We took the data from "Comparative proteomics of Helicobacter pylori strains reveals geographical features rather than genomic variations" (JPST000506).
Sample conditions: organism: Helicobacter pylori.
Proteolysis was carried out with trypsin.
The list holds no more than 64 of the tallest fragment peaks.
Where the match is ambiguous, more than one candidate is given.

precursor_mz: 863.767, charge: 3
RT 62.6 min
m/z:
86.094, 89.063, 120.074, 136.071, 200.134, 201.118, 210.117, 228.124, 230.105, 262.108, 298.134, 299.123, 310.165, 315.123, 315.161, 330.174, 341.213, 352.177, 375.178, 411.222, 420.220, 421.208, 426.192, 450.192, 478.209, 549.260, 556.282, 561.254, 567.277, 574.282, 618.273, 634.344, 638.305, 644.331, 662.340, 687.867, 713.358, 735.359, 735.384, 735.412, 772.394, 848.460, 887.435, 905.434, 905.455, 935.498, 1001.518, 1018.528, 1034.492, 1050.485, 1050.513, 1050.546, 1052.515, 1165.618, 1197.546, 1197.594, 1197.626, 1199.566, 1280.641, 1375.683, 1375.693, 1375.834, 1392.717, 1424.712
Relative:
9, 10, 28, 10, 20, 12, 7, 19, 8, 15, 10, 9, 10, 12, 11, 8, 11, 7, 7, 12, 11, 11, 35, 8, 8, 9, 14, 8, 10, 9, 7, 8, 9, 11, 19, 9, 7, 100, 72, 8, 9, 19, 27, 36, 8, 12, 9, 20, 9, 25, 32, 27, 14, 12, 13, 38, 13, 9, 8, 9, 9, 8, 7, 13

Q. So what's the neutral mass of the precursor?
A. 2588.279 Da [(m/z − 1.00728) × 3].

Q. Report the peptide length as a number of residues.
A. Peptide length = 22 residues.

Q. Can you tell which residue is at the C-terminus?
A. K, lysine.

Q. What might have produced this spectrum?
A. {"QVISYAQDIFNLFN[Deamidated]SIPAEQYK": 0.99}

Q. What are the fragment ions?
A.
86.094,immonium L/I
341.213,b3
411.222,b4-NH3
421.208,y3-NH3
549.260,y4-H2O
567.277,y4
574.282,b5-NH3
638.305,y5
644.331,b6-H2O
662.340,b6
735.359,y6
772.394,b7-H2O
848.460,y7
887.435,b8-H2O
905.434,b8
935.498,y8
1018.528,b9
1050.513,y9
1197.594,y10
1375.693,b12-NH3
1392.717,b12
1424.712,y12

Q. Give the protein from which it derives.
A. Membrane protein (AA973_03045, A0A1A9HAK4, Helicobacter pylori), residues 308 to 329; it is shared, with other genes numbering 4.

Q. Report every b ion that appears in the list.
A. b3, b6, b8, b9 and b12.

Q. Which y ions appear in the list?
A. y4, y5, y6, y7, y8, y9, y10 and y12.